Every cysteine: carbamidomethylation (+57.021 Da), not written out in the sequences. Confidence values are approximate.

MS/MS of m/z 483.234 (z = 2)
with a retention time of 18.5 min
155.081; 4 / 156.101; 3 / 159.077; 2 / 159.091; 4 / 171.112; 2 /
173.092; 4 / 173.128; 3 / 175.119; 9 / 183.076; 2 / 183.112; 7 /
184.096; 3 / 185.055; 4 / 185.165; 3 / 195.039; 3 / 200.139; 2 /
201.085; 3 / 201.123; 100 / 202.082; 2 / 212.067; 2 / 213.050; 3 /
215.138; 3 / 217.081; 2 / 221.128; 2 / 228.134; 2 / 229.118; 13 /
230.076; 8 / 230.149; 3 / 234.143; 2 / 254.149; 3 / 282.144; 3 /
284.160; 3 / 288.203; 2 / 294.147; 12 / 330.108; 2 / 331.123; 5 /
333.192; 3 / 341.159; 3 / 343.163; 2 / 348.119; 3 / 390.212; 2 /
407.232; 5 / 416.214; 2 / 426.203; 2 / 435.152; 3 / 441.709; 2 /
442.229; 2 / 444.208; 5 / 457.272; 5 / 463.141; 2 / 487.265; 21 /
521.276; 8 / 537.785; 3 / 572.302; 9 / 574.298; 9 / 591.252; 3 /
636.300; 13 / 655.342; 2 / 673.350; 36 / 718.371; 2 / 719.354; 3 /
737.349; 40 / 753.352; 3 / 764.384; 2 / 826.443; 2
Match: DLTDNLM[Oxidation]K
How sure: near certain, 99%
Modified residues: oxidation on M7 | Elemental formula: C39H68N10O16S | Monoisotopic mass: 964.4535 Da | Intensity explained: 63% | Bonds covered: 5 of 7 | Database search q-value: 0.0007 | Order taken from the database: D1-L2, M7-K8
Marked peaks:
mz,ion
201.123,a2
737.349,y6
673.350,y6-CH4SO
229.118,b2
636.300,y5
294.147,y2
572.302,y5-CH4SO
521.276,y4
230.076,int. DN
407.232,y3
331.123,int. TDN
444.208,int. LTDN
230.149,y2-CH4SO
215.138,int. LT
217.081,int. TD
343.163,int. DNL
200.139,int. NL-CO
228.134,int. NL
202.082,int. DN-CO

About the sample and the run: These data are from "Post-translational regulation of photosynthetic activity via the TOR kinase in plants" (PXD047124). The specimen is from Nicotiana benthamiana. Recorded for this sample: material: leaf; treatment: biotin labelling; time: 2 h; extract: streptavidin enrichment of biotinylated proteins. The protease used was trypsin. These are HCD spectra acquired on Q Exactive.